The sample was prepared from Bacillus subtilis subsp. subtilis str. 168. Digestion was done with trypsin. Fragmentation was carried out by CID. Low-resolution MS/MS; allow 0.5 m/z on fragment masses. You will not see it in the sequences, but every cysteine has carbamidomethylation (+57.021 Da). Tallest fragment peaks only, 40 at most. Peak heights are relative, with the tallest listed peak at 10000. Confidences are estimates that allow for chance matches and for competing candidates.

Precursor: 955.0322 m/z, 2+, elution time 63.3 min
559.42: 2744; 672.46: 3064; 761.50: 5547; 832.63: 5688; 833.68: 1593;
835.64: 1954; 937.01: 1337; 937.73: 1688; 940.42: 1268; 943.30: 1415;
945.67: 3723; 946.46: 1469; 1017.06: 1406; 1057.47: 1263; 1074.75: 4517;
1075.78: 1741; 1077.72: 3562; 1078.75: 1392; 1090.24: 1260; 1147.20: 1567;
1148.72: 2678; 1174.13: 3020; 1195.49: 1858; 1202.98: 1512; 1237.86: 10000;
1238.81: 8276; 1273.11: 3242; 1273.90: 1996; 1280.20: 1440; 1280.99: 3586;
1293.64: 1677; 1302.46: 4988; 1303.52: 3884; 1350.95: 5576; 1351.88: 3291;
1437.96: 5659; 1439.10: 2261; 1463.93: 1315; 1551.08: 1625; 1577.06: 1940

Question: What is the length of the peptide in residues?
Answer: Residue count: 17.

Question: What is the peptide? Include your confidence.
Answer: KTELSIYELASDILSVK (confidence 0.99)

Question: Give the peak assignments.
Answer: 761.50: y(7); 832.63: y(8); 945.67: y(9); 1074.75: y(10); 1237.86: y(11); 1350.95: y(12); 1437.96: y(13); 1551.08: y(14); 672.46: b(6); 835.64: b(7); 1077.72: b(9); 1148.72: b(10); 1463.93: b(13); 1577.06: b(14); 559.42: b(5) or y(5); 833.68: y(8) M+1; 1075.78: y(10) M+1; 1078.75: b(9) M+1; 1238.81: y(11) M+1; 1351.88: y(12) M+1; 1439.10: y(13) M+1

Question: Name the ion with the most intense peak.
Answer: The ion at m/z 1237.86 is y(11), corresponding to the last 11 residues (YELASDILSVK), charge 1+.